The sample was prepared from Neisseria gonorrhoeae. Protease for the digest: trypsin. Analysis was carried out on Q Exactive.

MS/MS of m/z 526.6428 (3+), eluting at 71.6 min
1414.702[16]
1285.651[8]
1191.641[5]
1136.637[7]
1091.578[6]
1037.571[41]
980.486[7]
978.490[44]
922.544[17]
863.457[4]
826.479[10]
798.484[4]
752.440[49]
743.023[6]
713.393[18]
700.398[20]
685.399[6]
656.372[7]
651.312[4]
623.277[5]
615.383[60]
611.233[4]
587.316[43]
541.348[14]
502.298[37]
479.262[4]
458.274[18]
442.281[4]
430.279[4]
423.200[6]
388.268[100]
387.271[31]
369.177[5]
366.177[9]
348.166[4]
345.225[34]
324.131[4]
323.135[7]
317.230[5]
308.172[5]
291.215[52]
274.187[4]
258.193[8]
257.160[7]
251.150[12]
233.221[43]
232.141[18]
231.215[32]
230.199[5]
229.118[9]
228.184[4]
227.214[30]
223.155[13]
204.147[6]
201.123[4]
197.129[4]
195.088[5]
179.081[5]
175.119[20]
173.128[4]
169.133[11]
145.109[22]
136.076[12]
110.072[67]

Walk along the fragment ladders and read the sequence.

Converting the precursor at m/z 526.6428 (3+) to neutral mass gives 1576.907 Da.

y ladder from the C-terminus, baseline water + proton = 19.018:
y1 175.119: +156.101 = R
y2 274.187: +99.068 = V
y3 387.271: +113.084 = L/I
y4 502.298: +115.027 = D
y5 615.383: +113.085 = L/I
y6 752.440: +137.057 = H
y8 922.544: +170.104 = possibly A + V, or G + L/I (order not shown)
y9 1037.571: +115.027 = D
y10 1136.637: +99.066 = V
From the last y ion to the whole peptide (MH+): 441.28 = a gap that this step does not resolve

The b series goes from the N-terminus, and its starting value is a proton (1.007):
b1 232.141: +231.134 = S with the terminal +144.10
b2 345.225: +113.084 = L/I
b3 442.281: +97.056 = P
b4 541.348: +99.067 = V
b5 656.372: +115.024 = D
b6 713.393: +57.021 = G
b7 826.479: +113.086 = L/I
b(n) 1191.641: +365.162 = a gap that this step does not resolve
Interval from the last b ion to the full peptide (MH+ less H2O): 368.26 = a gap that this step does not resolve

With a calculated mass of 1576.906 Da, [iTRAQ4plex]-SLPVDGLHIDLVR is the matched peptide. Note that the steps do not separate L from I.

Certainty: 99%
Explained peaks:
110.072: imm(H)
615.383: y5
752.440: y6
587.316: b10-H2O 2+
1037.571: y9
502.298: y4
345.225: b2
387.271: y3
145.109: intact tag
175.119: y1
713.393: b6
232.141: b1
922.544: y8
541.348: b4
223.155: LH-CO internal
251.150: LH internal
169.133: PV-CO internal
826.479: b7
366.177: HID internal
229.118: ID internal
656.372: b5
1136.637: y10
257.160: y2-NH3
685.399: a6
423.200: DGLH internal
204.147: a1
317.230: a2
1191.641: b10
308.172: GLH internal
369.177: PVDG internal
197.129: PV internal
479.262: LHID internal
201.123: ID-CO internal
442.281: b3
798.484: a7
274.187: y2
Looks chimeric with: [iTRAQ4plex]-IAEELYDLHGEAIDPK[iTRAQ4plex] [z=4] - y1 291.215, y2 388.268, b3 458.274, b5 700.398, b6 863.457, b7 978.490, b8 1091.578, b10 1285.651, b11 1414.702